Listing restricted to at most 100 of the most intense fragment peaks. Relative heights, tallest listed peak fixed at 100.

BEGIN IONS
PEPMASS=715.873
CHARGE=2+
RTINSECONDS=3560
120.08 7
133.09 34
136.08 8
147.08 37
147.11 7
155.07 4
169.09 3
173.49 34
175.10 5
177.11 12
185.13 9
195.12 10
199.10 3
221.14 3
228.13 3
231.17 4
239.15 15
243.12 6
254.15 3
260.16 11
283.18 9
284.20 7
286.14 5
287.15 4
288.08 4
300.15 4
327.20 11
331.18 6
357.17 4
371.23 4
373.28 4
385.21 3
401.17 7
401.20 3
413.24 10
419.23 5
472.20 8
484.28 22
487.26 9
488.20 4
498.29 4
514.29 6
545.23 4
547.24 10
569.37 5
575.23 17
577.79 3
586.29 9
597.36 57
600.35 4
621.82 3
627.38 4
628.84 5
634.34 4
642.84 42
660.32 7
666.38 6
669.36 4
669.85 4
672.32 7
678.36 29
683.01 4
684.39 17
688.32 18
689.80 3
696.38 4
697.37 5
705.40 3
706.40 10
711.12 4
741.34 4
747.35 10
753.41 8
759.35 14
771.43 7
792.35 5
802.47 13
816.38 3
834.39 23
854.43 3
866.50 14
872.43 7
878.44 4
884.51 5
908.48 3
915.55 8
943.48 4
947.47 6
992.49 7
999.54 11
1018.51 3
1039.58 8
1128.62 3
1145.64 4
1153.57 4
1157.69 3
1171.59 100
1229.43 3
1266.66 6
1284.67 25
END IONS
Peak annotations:
1171.59,b12
597.36,b6
147.08,y2
1284.67,b13
834.39,y9
484.28,b5
684.39,b7
866.50,b9-H2O
260.16,y3
999.54,b10
747.35,y8
547.24,y6
413.24,b4
185.13,b2
753.41,b8-H2O
660.32,y7
771.43,b8
401.17,LDGD internal
284.20,b3
1266.66,b13-H2O
666.38,b7-H2O
947.47,y10
884.51,b9
569.37,a6
286.14,LDG internal
357.17,y4-H2O
300.15,AVE internal
1153.57,b12-H2O
288.08,DGD internal
816.38,y9-H2O
401.20,EALS internal
1018.51,y11
Top hit: LAVEALSSLDGDLAG
Conf.: 99%
Theoretical neutral mass: 1429.7300 Da | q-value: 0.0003 | Protein's organism: Homo sapiens | Neutral mass: 1429.731 Da

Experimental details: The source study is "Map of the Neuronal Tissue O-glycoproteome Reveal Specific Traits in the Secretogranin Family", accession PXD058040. Sampled organism(s): Homo sapiens. The study maps GalNAc-type O-glycosylation and glycosaminoglycan (GAG) attachment sites on neuronal proteins. These runs analyse GAG-glycopeptides from the secretome of wild-type SH-SY5Y neuroblastoma cells, used to identify GAG attachment sites, for example on Chromogranin A. Sample details: strain: SH-SY5Y; material: conditioned culture medium (secretome); genotype: wild type; medium: serum-free RPMI. The digesting enzyme was trypsin. Instrument: Orbitrap Fusion (fragmentation by HCD).